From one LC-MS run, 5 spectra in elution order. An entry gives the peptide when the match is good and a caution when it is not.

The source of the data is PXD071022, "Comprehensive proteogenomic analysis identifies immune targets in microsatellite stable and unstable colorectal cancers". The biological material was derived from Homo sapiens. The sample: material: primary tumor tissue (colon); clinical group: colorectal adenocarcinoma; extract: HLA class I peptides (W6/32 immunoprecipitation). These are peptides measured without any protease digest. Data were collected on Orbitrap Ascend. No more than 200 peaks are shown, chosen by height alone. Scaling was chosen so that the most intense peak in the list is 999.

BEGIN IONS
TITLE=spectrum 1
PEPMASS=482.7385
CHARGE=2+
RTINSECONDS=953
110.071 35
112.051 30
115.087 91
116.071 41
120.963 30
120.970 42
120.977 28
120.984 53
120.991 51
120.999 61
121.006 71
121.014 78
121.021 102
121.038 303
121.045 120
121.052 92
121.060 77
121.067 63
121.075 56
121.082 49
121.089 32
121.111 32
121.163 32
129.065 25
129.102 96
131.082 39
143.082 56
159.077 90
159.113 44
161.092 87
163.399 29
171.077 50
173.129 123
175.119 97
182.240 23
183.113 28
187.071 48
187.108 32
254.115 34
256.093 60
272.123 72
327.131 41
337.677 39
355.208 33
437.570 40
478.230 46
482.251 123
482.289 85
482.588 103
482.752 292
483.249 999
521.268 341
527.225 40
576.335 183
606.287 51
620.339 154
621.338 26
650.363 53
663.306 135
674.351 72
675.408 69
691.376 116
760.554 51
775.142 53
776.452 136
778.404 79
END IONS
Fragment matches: 159.077 is a2 | 175.119 is y1 | 187.071 is b2 | 256.093 is b3-H2O | 327.131 is b4-H2O | 337.677 is y7-NH3^2+ | 521.268 is y5 | 620.339 is y6 | 621.338 is y6 M+1 | 674.351 is y7-NH3 | 691.376 is y7 | 778.404 is y8
Putative peptide: DASAVSATSR
P(correct): 95%
PTMs: none
Formula: C37H65N13O17
Cleavages seen: 5 of 9
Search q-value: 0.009
Protein match: Syntaxin-10 (STX10, O60499)
Measured neutral mass: 963.462 Da

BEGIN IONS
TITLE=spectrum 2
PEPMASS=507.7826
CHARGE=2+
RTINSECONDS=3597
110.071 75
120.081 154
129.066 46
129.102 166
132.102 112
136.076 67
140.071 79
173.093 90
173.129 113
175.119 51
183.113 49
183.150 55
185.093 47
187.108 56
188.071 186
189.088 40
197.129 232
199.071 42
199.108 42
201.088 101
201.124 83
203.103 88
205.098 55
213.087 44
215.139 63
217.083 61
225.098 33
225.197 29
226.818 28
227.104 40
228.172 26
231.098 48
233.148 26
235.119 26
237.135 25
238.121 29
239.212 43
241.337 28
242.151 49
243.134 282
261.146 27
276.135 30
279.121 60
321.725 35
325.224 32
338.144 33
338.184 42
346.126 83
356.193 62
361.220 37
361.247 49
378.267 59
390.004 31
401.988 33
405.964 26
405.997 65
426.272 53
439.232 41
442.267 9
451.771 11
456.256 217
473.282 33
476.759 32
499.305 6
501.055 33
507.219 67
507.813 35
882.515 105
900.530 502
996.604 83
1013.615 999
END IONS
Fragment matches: no assignments
Putative peptide: unknown
Measured neutral mass: 1013.551 Da

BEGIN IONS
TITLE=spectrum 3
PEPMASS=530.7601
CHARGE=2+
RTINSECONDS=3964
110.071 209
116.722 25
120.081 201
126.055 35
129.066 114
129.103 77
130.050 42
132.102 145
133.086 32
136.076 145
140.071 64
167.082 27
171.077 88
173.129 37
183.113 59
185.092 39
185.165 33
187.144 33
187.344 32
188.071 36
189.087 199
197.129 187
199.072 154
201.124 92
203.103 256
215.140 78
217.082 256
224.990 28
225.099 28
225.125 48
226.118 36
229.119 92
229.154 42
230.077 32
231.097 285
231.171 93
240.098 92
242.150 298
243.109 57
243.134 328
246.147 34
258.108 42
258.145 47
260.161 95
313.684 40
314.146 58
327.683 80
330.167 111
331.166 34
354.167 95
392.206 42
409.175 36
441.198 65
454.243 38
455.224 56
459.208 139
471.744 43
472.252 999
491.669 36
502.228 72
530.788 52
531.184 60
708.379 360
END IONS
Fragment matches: no assignments
Putative peptide: unknown
Measured neutral mass: 1059.506 Da

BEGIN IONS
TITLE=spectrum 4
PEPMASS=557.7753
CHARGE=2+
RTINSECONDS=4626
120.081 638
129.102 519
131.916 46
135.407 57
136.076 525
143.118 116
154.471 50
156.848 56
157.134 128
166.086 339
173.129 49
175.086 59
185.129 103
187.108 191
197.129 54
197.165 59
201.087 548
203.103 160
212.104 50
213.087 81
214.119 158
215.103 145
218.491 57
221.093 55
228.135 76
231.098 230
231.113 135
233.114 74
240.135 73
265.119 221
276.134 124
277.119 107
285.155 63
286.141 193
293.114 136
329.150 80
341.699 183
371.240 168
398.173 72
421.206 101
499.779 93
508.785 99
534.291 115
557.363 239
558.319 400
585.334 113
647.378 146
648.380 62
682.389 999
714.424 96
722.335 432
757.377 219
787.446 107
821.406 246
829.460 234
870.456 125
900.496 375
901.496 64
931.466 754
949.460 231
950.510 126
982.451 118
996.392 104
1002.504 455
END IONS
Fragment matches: 120.081 is imm F | 166.086 is y1 | 240.135 is b2-H2O | 276.134 is y2-H2O | 277.119 is y2-NH3 | 722.335 is b6 | 821.406 is b7 | 931.466 is b8-H2O | 949.460 is b8
Putative peptide: KESETFVQF
P(correct): 70%
Measured neutral mass: 1113.536 Da

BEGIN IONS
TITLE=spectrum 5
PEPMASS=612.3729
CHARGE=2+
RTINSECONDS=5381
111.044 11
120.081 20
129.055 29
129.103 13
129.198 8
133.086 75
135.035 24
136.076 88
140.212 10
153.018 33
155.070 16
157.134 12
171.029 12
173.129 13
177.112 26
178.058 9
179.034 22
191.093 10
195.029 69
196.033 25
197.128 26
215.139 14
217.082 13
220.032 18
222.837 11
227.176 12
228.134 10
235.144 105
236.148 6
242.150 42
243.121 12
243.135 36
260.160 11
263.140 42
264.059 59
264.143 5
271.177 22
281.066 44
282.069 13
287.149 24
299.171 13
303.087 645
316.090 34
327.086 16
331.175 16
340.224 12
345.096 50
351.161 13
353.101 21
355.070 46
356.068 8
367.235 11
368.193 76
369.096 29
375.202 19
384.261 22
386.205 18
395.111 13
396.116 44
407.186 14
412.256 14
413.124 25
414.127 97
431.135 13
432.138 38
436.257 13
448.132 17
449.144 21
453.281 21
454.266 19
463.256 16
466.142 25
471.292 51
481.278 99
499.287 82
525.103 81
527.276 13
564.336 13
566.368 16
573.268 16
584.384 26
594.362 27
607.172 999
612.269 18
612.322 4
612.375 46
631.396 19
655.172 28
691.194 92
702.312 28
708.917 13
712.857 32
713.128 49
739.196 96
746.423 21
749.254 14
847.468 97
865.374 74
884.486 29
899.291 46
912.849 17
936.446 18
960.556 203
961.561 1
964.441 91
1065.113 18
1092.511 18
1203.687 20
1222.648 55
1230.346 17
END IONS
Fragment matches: no assignments
Putative peptide: unidentified
Measured neutral mass: 1222.731 Da